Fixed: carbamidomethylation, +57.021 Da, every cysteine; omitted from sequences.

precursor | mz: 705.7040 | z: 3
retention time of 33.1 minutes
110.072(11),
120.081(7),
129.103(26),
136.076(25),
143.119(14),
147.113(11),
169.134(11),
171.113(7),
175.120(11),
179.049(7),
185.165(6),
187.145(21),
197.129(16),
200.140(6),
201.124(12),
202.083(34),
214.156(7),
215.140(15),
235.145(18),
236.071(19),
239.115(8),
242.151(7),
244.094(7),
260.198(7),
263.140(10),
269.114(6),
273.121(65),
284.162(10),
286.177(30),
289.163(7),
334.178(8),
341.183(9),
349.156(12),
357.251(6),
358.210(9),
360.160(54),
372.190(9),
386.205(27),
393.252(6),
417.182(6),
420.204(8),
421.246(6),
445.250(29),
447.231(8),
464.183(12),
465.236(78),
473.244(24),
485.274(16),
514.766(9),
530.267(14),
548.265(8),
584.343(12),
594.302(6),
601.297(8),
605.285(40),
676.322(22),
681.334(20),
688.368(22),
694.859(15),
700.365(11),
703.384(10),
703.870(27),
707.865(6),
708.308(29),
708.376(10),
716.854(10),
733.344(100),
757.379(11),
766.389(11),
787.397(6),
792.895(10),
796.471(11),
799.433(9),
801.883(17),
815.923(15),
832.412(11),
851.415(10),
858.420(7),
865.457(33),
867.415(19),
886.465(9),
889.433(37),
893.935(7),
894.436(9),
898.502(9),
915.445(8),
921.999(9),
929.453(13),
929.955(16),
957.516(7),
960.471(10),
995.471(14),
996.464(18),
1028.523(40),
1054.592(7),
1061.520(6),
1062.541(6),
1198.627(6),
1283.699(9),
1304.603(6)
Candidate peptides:
1. SNAIVVVKDGATAGVGAGQMNR, firm
PTMs: none | Calculated monoisotopic mass: 2114.0902 Da | Error: -0.0 ppm | Matched intensity: 36% | Cleavages seen: 18 of 21 | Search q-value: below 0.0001 | Neutral mass: 2114.090 Da | Residues the ladder does not order: S1-N2, D9-A11
Interpreted peaks:
m/z 175.120: y1
m/z 202.083: b2
m/z 244.094: int DGA
m/z 273.121: b3
m/z 289.163: y2
m/z 358.210: a4
m/z 372.190: int KDGA
m/z 386.205: b4
m/z 420.204: y3
m/z 485.274: b5
m/z 548.265: y4
m/z 584.343: b6
m/z 605.285: y5
m/z 676.322: y6
m/z 716.854: y15++
m/z 733.344: y7
m/z 757.379: y16-H2O++
m/z 766.389: y16++
m/z 815.923: y17++
m/z 832.412: y8
m/z 865.457: y18++
m/z 889.433: y9
m/z 921.999: y19++
m/z 957.516: y20++
m/z 960.471: y10
m/z 1054.592: b11
m/z 1061.520: y11
m/z 1283.699: b14
m/z 1304.603: y14

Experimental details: The sample: organism: mouse cecal microbiota; treatment: 100% U-13C glucose labelling; medium: deoxygenated M9 medium with 0.3 g/L sodium thioglycolate; setting: anaerobic incubation. The digestion used trypsin. Recorded with HCD fragmentation (instrument: Orbitrap Fusion Lumos).